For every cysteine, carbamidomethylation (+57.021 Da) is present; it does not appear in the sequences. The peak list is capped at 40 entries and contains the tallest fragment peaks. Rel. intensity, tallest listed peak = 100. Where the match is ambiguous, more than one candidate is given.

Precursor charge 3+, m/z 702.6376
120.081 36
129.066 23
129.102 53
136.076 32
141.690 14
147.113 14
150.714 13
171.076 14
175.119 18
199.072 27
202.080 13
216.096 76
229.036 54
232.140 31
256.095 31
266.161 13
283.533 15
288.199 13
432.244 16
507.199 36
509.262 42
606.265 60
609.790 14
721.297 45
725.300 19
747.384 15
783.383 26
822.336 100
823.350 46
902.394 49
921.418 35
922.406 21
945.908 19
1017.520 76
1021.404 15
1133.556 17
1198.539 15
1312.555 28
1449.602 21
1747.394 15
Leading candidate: TNSPAWHDEFVTDVCN[Deamidated]GR
Conf.: 99%
Modifications: deamidation on N16; Precursor mass error: +0.0 ppm; Share of listed intensity explained: 52%; Cleavages seen: 11 of 17; Taxon: Homo sapiens; Residues the ladder does not order: T1-N2, P4-W6, D8-F10, C15-N16
Annotation:
120.081 36 Imm-F
129.066 23 ?
129.102 53 ?
136.076 32 ?
141.690 14 ?
147.113 14 ?
150.714 13 ?
171.076 14 ?
175.119 18 y1
199.072 27 b2-NH3
202.080 13 int. NS
216.096 76 b2
229.036 54 ?
232.140 31 y2
256.095 31 ?
266.161 13 ?
283.533 15 ?
288.199 13 ?
432.244 16 ?
507.199 36 y4
509.262 42 ?
606.265 60 y5
609.790 14 ?
721.297 45 y6
725.300 19 y12++
747.384 15 ?
783.383 26 ?
822.336 100 y7
823.350 46 ?
902.394 49 y15++
921.418 35 y8
922.406 21 ?
945.908 19 y16++
1017.520 76 ?
1021.404 15 b9-NH3
1133.556 17 ?
1198.539 15 ?
1312.555 28 y11
1449.602 21 y12
1747.394 15 ?

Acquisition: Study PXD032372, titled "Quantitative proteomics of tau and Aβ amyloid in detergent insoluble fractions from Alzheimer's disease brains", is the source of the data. The material is from Homo sapiens. Conditions of this sample: material: frontal cortex; clinical group: Alzheimer's disease. Peptides were produced with trypsin as the protease. Acquisition: HCD on Orbitrap Eclipse.